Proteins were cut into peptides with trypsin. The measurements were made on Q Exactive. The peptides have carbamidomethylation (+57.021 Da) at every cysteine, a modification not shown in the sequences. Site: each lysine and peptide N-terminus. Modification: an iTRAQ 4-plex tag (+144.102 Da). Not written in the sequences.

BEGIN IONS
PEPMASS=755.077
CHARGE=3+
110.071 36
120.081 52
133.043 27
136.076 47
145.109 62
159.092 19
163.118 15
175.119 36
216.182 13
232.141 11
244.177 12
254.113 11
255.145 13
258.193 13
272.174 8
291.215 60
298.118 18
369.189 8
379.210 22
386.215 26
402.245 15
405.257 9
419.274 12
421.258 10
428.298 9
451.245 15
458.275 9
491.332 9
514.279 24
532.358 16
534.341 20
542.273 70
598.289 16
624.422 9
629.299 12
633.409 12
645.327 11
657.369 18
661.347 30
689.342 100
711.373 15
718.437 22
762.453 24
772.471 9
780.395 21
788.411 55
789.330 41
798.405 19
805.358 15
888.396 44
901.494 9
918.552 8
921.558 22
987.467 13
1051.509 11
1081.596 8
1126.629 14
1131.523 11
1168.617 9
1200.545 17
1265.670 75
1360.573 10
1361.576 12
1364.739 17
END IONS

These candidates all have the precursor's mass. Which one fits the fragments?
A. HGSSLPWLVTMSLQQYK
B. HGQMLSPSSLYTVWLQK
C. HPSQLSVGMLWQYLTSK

HGQMLSPSSLYTVWLQK (B). Per candidate, the matched b and y ions number 1 for A, 8 for B and 1 for C.

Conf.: 0.99
What each peak is: immonium H (110.071) | immonium Y (136.076) | intact tag (145.109) | immonium W (159.092) | y1 (291.215) | y2-NH3 (402.245) | y2 (419.274) | y3 (532.358) | b4 (598.289) | b5 (711.373) | y4 (718.437) | b6-H2O (780.395) | b6 (798.405) | y6 (918.552) | b9-H2O (1051.509)